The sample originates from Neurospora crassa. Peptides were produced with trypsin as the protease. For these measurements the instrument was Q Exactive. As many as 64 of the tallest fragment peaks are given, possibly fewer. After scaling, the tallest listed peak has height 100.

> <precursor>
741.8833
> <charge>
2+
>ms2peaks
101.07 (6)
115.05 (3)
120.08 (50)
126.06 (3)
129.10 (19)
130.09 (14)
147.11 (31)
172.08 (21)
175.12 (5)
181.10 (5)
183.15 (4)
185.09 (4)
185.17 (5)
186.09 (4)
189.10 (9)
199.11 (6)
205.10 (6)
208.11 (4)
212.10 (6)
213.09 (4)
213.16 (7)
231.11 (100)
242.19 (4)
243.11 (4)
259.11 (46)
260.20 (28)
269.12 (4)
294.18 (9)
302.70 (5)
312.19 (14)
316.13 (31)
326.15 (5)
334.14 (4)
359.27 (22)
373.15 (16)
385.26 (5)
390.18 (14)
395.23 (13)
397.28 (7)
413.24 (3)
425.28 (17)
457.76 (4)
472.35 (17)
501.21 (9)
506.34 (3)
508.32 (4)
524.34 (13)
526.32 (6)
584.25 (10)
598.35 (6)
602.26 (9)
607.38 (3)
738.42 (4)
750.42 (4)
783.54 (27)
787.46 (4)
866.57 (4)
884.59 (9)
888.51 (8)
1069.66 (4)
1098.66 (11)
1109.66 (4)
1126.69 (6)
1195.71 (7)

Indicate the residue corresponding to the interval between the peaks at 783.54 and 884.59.
The gap comes to 101.05. The residue that fits is threonine (T), residue mass 101.05.

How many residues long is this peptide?
Its length is 13 residues.

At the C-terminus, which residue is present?
Lysine, i.e. K.

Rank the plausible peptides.
[+42.0106]-S[+79.9663]FGGQTPTIIVLK
P(correct): 0.99

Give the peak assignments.
101.07 immonium Q, 115.05 internal-GG, 120.08 immonium F, 129.10 y1-H2O+, 130.09 y1-NH3+, 147.11 y1+, 181.10 internal-TP-H2O, 185.17 internal-IV-CO, 186.09 internal-GQ, 199.11 internal-TP, 205.10 internal-FG, 213.16 internal-IV, 242.19 y2-H2O+, 243.11 internal-GGQ, 259.11 b2-H3PO4+, 260.20 y2+, 294.18 internal-PTI-H2O, 312.19 internal-PTI, 316.13 b3-H3PO4+, 359.27 y3+, 373.15 b4-H3PO4+, 390.18 internal-FGGQ, 413.24 internal-TPTI, 425.28 internal-PTII, 472.35 y4+, 501.21 b5-H3PO4+, 524.34 internal-PTIIV, 602.26 b6-H3PO4+, 783.54 y7+, 866.57 y8-H2O+, 884.59 y8+, 1069.66 y10+, 1109.66 y11-NH3+, 1126.69 y11+

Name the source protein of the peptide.
T-complex protein 1 subunit eta (NCU09700, Q7S2S6), residues 2 to 14.

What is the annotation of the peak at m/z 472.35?
m/z 472.35, ion y4+, the last 4 residues (IVLK), charge 1+.

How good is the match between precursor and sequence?
theoretical_mz=741.8838; error=-0.7 ppm.

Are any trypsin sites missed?
No site was missed.